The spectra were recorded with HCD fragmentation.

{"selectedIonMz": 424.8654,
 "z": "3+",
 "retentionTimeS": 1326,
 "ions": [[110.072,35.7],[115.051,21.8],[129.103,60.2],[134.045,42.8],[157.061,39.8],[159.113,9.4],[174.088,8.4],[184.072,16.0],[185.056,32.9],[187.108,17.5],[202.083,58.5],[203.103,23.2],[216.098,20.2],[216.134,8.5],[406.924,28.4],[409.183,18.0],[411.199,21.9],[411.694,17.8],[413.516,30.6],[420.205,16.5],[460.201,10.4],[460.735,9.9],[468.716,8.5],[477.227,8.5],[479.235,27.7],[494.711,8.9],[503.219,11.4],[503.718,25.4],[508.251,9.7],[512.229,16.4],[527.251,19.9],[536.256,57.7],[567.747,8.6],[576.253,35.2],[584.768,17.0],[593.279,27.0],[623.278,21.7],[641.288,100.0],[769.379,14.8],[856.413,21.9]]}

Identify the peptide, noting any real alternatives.
1) SNNTSKPSHSVD - almost certain

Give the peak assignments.
110.072 -> immonium H, 134.045 -> y1, 159.113 -> internal SV-CO, 174.088 -> a2, 184.072 -> b2-H2O, 185.056 -> b2-NH3, 187.108 -> internal SV, 202.083 -> b2, 216.098 -> internal NT, 216.134 -> internal SK, 409.183 -> internal PSHS, 411.199 -> internal SHSV, 468.716 -> b9-NH3 2+, 477.227 -> b9 2+, 479.235 -> y9 2+, 508.251 -> internal PSHSV, 512.229 -> b10-NH3 2+, 527.251 -> y10-H2O 2+, 536.256 -> y10 2+, 584.768 -> y11-NH3 2+, 593.279 -> y11 2+, 623.278 -> y6-H2O, 641.288 -> y6, 769.379 -> y7, 856.413 -> y8

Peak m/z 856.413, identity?
That peak, m/z 856.413, is y8: the last 8 residues (SKPSHSVD), charge 1+.

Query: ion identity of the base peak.
The ion at m/z 641.288 is y6, corresponding to the last 6 residues (PSHSVD), charge 1+.

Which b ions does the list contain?
b2 and b9.